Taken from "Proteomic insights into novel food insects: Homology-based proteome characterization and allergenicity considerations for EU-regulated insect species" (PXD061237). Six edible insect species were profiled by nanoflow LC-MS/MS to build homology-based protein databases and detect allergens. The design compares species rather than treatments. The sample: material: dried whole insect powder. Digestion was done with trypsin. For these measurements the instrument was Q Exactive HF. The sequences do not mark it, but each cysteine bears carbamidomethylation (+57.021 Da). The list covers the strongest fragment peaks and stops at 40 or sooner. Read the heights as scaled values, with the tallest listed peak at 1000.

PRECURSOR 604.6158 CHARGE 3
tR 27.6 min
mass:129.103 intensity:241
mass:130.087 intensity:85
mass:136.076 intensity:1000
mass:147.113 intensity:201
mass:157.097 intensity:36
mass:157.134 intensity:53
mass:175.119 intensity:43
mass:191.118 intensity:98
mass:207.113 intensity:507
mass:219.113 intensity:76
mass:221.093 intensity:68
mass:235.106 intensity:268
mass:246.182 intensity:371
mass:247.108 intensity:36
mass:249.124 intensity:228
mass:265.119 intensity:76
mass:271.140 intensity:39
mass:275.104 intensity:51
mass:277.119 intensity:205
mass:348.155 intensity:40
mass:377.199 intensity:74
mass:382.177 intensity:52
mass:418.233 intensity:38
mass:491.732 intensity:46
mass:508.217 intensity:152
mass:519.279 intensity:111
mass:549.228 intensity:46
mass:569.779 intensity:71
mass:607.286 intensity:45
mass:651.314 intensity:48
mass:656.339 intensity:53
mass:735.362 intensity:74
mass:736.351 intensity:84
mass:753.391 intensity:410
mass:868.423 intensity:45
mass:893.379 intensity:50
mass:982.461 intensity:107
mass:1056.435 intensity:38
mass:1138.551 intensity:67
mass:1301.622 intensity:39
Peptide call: YAFEYGVNDPHTGDVK 99%
Chemical formula: C82H114N20O27; Error: +5.2 ppm; Neutral mass: 1810.826 Da
Fragment matches:
129.103 → y1-H2O+
130.087 → y1-NH3+
136.076 → immonium Y
147.113 → y1+
157.097 → int(GV)
191.118 → int(AF-CO)
207.113 → a2+
219.113 → int(AF)
221.093 → int(YG)
235.106 → b2+
246.182 → y2+
249.124 → int(FE-CO)
271.140 → int(GVN)
277.119 → int(FE)
348.155 → int(AFE)
377.199 → y7++
382.177 → b3+
418.233 → y4+
491.732 → y9++
508.217 → int(PHTGD)
519.279 → y5+
569.779 → y11++
607.286 → int(PHTGDV)
651.314 → y12++
656.339 → y6+
753.391 → y7+
868.423 → y8+
982.461 → y9+
1138.551 → y11+
1301.622 → y12+